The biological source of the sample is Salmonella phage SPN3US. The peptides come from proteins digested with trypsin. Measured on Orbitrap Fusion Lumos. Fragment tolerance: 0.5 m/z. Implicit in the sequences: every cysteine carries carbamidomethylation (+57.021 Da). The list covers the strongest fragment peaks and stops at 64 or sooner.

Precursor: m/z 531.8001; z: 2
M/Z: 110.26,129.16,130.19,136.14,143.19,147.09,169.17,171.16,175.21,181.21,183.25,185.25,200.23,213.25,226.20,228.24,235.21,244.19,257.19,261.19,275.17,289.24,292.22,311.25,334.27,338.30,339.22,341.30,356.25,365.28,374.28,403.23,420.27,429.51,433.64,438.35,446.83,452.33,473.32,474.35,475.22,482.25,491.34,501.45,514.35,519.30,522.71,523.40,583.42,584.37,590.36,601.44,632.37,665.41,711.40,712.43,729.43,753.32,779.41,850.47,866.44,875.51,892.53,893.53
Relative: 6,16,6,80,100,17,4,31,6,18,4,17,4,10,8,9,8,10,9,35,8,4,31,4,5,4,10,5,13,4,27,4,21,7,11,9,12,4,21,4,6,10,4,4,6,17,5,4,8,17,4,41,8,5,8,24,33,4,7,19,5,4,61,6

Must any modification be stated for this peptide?
No, none to report.

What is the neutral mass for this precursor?
Using (m/z − 1.00728) × 2, the mass is 1061.586 Da.

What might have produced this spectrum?
- AVYQQVINK, near certain, 99%

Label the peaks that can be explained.
143.19 -> a2; 136.14 -> Y immonium; 892.53 -> y7; 601.44 -> y5; 261.19 -> y2; 729.43 -> y6; 171.16 -> b2; 374.28 -> y3; 712.43 -> y6-NH3; 473.32 -> y4; 584.37 -> y5-NH3; 147.09 -> y1; 129.16 -> y1-H2O; 356.25 -> y3-H2O; 446.83 -> y7++; 244.19 -> y2-NH3; 583.42 -> y5-H2O; 893.53 -> y7 isotope; 334.27 -> b3; 875.51 -> y7-NH3; 590.36 -> b5; 474.35 -> y4 isotope; 365.28 -> y6++

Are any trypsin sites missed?
Zero missed sites.

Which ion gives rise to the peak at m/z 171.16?
The peak at m/z 171.16 is b2: the first 2 residues (AV), charge 1+.

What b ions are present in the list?
b2, b3 and b5.

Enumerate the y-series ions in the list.
y1, y2, y3, y4, y5, y6 and y7.